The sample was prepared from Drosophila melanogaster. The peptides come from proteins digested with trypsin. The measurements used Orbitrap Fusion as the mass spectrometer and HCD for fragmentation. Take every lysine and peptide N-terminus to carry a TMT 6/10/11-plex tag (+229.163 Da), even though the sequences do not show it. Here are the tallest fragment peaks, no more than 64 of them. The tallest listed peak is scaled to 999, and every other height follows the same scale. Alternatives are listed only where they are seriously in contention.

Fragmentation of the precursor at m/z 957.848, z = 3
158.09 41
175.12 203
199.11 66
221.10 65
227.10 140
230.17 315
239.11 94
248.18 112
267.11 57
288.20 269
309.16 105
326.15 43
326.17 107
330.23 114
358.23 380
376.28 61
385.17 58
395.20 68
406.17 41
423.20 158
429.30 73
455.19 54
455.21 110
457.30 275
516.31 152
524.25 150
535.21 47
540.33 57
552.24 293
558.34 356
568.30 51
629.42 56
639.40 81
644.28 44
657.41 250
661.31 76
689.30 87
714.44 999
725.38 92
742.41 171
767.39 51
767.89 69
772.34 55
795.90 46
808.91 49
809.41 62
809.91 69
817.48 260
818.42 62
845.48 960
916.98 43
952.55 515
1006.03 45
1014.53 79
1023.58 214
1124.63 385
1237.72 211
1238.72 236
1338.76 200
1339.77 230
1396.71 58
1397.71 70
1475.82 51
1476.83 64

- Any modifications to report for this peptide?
  No, none to report.

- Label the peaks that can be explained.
  y1: 175.12
y2: 288.20
y4: 516.31
y6: 742.41
y8: 952.55
y9: 1023.58
y10: 1124.63
y11: 1237.72
y12: 1338.76
y13: 1475.82
y16^2+: 916.98
b1: 358.23
b2: 457.30
b3: 558.34
b4: 657.41
b5: 714.44
b6: 845.48
b11: 1396.71
b12^2+: 767.39
y1-17: 158.09
y6-17: 725.38
b3-18: 540.33
b4-18: 639.40
b13-18^2+: 808.91
a1: 330.23
a2: 429.30
a4: 629.42
a6: 817.48
internal-PE-28: 199.11
internal-HT-18: 221.10
internal-PE: 227.10
internal-HT: 239.11
internal-EH: 267.11
internal-PPN: 309.16
internal-PNN: 326.15
internal-PEV: 326.17
internal-PPNN: 423.20
internal-PNNE: 455.19
internal-PEVE: 455.21
internal-PPNNE: 552.24
internal-PEVEL: 568.30
internal-PPNNEH: 689.30
intact tag: 230.17
b12^2+ isotope: 767.89
b13-18^2+ isotope: 809.41
b13-18^2+ 2nd isotope: 809.91
y11 isotope: 1238.72
y12 isotope: 1339.77
b11 isotope: 1397.71
y13 isotope: 1476.83

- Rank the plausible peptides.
  QVTVGMPPNNEHTITAPLPEVELR
ID confidence: almost certain, 99%

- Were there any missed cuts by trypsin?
  Missed cleavages: none.

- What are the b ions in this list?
  b1, b2, b3, b4, b5, b6, b11 and b12.

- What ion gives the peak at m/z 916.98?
  The ion y16^2+ gives the peak at m/z 916.98; it corresponds to the last 16 residues (NNEHTITAPLPEVELR), charge 2+.